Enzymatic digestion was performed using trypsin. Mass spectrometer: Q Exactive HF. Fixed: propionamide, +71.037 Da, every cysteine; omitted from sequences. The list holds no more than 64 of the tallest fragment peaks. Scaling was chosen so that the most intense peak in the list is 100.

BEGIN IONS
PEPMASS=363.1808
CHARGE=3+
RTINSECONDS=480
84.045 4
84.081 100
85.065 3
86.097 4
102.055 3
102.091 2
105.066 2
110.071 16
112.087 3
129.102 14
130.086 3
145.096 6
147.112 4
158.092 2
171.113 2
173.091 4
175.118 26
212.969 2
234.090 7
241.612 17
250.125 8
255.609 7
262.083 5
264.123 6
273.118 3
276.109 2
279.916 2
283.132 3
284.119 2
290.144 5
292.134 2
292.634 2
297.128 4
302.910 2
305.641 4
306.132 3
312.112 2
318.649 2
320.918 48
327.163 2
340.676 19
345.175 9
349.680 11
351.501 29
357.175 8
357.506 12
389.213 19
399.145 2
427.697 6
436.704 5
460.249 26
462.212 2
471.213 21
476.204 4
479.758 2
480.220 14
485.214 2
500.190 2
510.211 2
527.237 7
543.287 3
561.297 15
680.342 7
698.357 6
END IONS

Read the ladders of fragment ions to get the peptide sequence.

Neutral mass 1086.521 Da (precursor m/z 363.1808, 3+).

y series, read from the C-terminus, beginning at water plus a proton (19.018):
y1 175.118: +156.100 = R
y2 290.144: +115.026 = D
y3 389.213: +99.069 = V
y4 460.249: +71.036 = A
y5 561.297: +101.048 = T
y6 698.357: +137.060 = H
MH+ - last y ion: 389.17 = an open gap

These singly charged ions give only part of the sequence: [gap 389.17]HTAVDR.

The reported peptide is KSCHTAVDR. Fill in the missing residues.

- KSC[+71.0371]: calculated 389.173, observed 389.17
Calculated mass 1086.524 Da; observed 1086.521 Da.

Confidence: confident, 99%
Peak identities:
mz,ion
84.081,imm(K-NH3)
460.249,y4+
175.118,y1+
471.213,y8-H2O++
389.213,y3+
340.676,y6-H2O++
110.071,imm(H)
561.297,y5+
480.220,y8++
357.506,precursor-NH3+++
349.680,y6++
357.175,precursor-H2O+++
234.090,internal SC-CO
680.342,y6-H2O+
527.237,b4+
255.609,b4-NH3++
698.357,y6+
427.697,y7-H2O++
264.123,b4++
145.096,internal TA-CO
436.704,y7++
290.144,y2+
262.083,internal SC
305.641,b5-H2O++
173.091,internal TA
306.132,b5-NH3++
273.118,y2-NH3+
543.287,y5-H2O+
112.087,imm(R-NH3)
312.112,internal CH
399.145,internal SCH
510.211,b4-NH3+
158.092,y1-NH3+
171.113,internal AV
500.190,internal SCHT